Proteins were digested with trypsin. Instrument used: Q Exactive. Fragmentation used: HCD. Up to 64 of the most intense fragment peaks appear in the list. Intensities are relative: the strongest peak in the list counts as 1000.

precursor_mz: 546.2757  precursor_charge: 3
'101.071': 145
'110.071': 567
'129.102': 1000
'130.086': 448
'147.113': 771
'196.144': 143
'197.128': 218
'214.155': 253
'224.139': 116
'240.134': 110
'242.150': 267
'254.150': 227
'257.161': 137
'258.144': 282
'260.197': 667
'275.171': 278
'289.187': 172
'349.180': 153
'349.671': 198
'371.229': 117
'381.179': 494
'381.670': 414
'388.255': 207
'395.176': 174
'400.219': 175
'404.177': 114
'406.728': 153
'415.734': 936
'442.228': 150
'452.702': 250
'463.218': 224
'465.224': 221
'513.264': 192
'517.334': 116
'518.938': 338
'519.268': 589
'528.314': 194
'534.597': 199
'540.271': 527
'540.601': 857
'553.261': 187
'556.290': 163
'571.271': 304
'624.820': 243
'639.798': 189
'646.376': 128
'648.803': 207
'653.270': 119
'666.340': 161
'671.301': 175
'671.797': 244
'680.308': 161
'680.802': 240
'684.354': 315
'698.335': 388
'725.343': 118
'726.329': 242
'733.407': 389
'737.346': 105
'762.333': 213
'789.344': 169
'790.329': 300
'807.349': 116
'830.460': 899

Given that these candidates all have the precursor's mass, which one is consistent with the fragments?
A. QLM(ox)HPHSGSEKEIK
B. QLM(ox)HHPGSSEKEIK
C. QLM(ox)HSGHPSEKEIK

Candidate C: QLM(ox)HSGHPSEKEIK. Totals of matched b and y ions: 10 for A, 10 for B and 13 for C.

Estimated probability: 99%
Annotation:
y1-H2O	129.102
y7^2	415.734
y7	830.460
prec-NH3^3	540.601
y1	147.113
y2	260.197
H immonium	110.071
prec-H2O^3	540.271
y1-NH3	130.086
y6	733.407
y12^2	698.335
int. PSEKEI	684.354
int. PSEKE	571.271
b7-NH3	790.329
int. EK	258.144
b2	242.150
a2	214.155
y11^2	624.820
b12-NH3^2	680.802
b7-H2O^2	395.176
b7-H2O	789.344
y10^2	556.290
b12-H2O^2	680.308
y12-CH4SO^2	666.340
y7-H2O^2	406.728
int. PSEK	442.228
a1	101.071
y5	646.376
b6-NH3	653.270
y3-H2O	371.229
y4	517.334
b7	807.349
b2-H2O	224.139
b7^2	404.177
int. EK-H2O	240.134
b13-NH3^2	737.346